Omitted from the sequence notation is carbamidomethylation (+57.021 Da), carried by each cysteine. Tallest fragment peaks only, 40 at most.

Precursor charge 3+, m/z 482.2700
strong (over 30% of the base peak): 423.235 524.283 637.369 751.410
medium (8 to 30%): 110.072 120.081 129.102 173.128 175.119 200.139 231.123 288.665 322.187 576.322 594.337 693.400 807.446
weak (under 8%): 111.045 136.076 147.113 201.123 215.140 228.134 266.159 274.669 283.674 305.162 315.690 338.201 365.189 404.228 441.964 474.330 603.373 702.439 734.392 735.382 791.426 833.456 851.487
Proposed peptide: KHNLTVNLTTFR picked at isotope +1
P(correct): 0.90
Alternative assignments: none close
PTMs: none; Chemical formula: C64H106N20O18; Share of listed intensity explained: 81%; Organism: Homo sapiens; Precursor neutral mass: 1443.788 Da (M+1 peak)
Assigned peaks: {"immonium H": 110.072, "immonium F": 120.081, "internal TV-CO": 173.128, "y1": 175.119, "internal NL-CO": 200.139, "internal TV": 201.123, "internal LT": 215.140, "internal NL": 228.134, "b2": 266.159, "b5-H2O²⁺": 288.665, "y2-NH3": 305.162, "y2": 322.187, "b6-H2O²⁺": 338.201, "b7²⁺": 404.228, "y3": 423.235, "y4": 524.283, "b5-H2O": 576.322, "b5": 594.337, "y5": 637.369, "b6": 693.400, "y6-NH3": 734.392, "y6": 751.410, "b7": 807.446, "y7-NH3": 833.456}

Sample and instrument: The sample originates from Homo sapiens. Protease: trypsin. Precursors were fragmented using HCD.